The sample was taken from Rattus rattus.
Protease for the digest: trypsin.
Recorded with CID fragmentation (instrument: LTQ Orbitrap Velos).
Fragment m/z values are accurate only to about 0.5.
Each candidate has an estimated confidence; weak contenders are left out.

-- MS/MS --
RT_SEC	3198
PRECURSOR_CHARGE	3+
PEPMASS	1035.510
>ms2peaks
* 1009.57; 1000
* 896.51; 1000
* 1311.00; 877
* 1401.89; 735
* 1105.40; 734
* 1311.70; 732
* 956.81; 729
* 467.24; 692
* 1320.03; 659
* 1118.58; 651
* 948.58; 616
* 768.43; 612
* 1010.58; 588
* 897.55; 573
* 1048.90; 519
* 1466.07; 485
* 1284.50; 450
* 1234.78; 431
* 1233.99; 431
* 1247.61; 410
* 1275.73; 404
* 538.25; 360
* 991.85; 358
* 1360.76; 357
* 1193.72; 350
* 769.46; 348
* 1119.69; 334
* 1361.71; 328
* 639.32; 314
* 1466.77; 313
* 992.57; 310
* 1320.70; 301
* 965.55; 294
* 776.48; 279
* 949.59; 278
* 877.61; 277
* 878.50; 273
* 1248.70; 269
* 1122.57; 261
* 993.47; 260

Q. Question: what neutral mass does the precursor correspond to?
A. 3103.508 Da, where the mass equals 3 times (m/z − 1.00728).

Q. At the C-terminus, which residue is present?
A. Residue: arginine (R).

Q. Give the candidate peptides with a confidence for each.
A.
  [iTRAQ8plex]-TNQQTAGLEIM[Oxidation]EQM[Oxidation]ALLQETAYER | secure

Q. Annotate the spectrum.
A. y3+ (467.24), y4+ (538.25), y5+ (639.32), y6+ (768.43), y7+ (896.51), y8+ (1009.57), y9+ (1122.57), y10+ (1193.72), b4+ (776.48), b5+ (877.61), b6+ (948.58), b8+ (1118.58), b9+ (1247.61), b10+ (1360.76), b14++ (956.81), b15++ (991.85), b16++ (1048.90), b17++ (1105.40), b19++ (1233.99), b20++ (1284.50), b21++ (1320.03), b23++ (1466.07), y6+ 13C (769.46), y7+ 13C (897.55), b6+ 13C (949.59), y8+ 13C (1010.58), b8+ 13C (1119.69), b9+ 13C (1248.70), b10+ 13C (1361.71)

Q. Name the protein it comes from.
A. Conserved oligomeric Golgi complex subunit 6 (Cog6, Q68FP9, Rattus norvegicus), residues 202 to 225.

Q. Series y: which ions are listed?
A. y3, y4, y5, y6, y7, y8, y9 and y10.

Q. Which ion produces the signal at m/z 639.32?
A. m/z 639.32 is labelled y5+, which refers to the last 5 residues (TAYER), charge 1+.